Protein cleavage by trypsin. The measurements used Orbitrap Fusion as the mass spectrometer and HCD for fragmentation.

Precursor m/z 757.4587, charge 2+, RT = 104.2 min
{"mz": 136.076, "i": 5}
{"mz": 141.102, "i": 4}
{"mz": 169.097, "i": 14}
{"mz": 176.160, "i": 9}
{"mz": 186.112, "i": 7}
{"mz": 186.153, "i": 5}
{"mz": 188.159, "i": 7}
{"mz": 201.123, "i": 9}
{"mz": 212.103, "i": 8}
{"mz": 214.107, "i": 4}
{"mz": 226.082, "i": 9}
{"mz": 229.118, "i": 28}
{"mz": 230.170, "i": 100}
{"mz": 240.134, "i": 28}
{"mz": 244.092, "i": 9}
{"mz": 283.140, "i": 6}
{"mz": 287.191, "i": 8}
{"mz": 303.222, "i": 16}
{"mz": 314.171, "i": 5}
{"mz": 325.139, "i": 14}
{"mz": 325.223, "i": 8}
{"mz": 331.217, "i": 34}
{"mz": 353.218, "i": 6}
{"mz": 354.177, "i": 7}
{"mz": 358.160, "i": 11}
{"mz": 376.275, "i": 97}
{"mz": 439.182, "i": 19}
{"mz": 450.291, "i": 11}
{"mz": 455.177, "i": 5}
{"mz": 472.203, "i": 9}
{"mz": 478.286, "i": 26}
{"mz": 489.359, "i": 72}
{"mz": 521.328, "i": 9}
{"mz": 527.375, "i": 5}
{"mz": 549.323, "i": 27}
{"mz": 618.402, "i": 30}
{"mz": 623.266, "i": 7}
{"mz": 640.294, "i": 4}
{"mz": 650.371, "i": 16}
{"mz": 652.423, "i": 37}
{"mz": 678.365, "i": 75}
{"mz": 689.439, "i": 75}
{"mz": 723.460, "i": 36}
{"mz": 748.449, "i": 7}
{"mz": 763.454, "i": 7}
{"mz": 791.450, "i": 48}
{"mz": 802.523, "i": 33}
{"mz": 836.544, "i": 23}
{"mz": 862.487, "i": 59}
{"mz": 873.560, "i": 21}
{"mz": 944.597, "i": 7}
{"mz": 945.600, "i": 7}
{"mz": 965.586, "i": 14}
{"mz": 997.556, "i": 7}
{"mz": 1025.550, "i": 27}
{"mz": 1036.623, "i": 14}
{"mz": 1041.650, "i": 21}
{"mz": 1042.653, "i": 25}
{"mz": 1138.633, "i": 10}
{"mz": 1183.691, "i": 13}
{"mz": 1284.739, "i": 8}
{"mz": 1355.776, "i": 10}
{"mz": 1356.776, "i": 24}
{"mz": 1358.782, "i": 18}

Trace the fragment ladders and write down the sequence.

A neutral mass of 1512.903 Da follows from the precursor at m/z 757.4587 with charge 2+.

y series, C-terminal end first, starting from the mass of water plus a proton (19.018):
y1 376.275: +357.257 = K(+229.16)
y2 489.359: +113.084 = L/I
y3 652.423: +163.064 = Y
y4 723.460: +71.037 = A
y5 836.544: +113.084 = L/I
y6 965.586: +129.042 = E
y7 1036.623: +71.037 = A
y8 1183.691: +147.068 = F
How far from the last y ion to MH+? 330.22 = T with the terminal +229.16

Here is the b series, read from the N-terminus and starting from a proton (1.007):
b1 331.217: +330.210 = T with the terminal +229.16
b2 478.286: +147.069 = F
b3 549.323: +71.037 = A
b4 678.365: +129.042 = E
b5 791.450: +113.085 = L/I
b6 862.487: +71.037 = A
b7 1025.550: +163.063 = Y
b8 1138.633: +113.083 = L/I
Difference between MH+ less water and the last b ion: 357.27 = K(+229.16)

With a calculated mass of 1512.896 Da, [TMT6plex]-TFAELAYLK[TMT6plex] is the matched peptide. The mass differences alone cannot distinguish L from I.

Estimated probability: 0.99
What each peak is: 136.076 = imm. Y; 230.170 = intact tag; 303.222 = a1; 314.171 = internal AEL; 331.217 = b1; 376.275 = y1; 450.291 = a2; 478.286 = b2; 489.359 = y2; 521.328 = a3; 549.323 = b3; 650.371 = a4; 652.423 = y3; 678.365 = b4; 723.460 = y4; 748.449 = p-H2O²⁺; 763.454 = a5; 791.450 = b5; 836.544 = y5; 862.487 = b6; 965.586 = y6; 997.556 = a7; 1025.550 = b7; 1036.623 = y7; 1138.633 = b8; 1183.691 = y8